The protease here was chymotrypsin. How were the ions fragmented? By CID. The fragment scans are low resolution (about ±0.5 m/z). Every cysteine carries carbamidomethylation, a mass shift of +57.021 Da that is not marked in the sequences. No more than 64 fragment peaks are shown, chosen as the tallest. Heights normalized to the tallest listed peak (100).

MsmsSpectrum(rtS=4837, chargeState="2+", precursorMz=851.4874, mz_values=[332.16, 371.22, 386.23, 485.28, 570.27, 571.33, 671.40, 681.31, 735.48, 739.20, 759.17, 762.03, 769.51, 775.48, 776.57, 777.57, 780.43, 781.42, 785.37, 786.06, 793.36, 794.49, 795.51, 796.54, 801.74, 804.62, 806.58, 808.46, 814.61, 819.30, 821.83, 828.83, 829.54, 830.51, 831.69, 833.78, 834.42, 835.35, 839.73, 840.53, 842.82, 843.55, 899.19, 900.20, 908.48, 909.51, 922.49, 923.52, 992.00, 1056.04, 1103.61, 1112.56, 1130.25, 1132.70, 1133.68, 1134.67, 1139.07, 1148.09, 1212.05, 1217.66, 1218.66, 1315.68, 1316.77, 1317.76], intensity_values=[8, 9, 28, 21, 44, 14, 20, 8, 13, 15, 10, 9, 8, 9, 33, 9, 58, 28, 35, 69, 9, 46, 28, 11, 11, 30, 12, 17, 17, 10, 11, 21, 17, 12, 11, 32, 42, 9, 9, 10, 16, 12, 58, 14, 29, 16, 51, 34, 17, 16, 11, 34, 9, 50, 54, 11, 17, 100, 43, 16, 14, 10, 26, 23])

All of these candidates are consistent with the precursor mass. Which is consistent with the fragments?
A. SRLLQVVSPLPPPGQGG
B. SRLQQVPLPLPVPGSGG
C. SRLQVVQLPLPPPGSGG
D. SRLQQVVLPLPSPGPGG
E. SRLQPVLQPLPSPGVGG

SRLQPVLQPLPSPGVGG, candidate E.

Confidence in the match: confident, 99%
Ion assignments:
386.23,y5
485.28,b4
570.27,y7
571.33,y7 isotope
681.31,b6
776.57,b7-H2O or b15-H2O^2+
780.43,y9
781.42,y9 isotope
785.37,b15^2+
794.49,b7
795.51,b7 isotope
908.48,y10
909.51,y10 isotope
922.49,b8
923.52,b8 isotope
1103.61,y12-NH3
1132.70,b10
1217.66,y13
1218.66,y13 isotope
1316.77,b12
1317.76,b12 isotope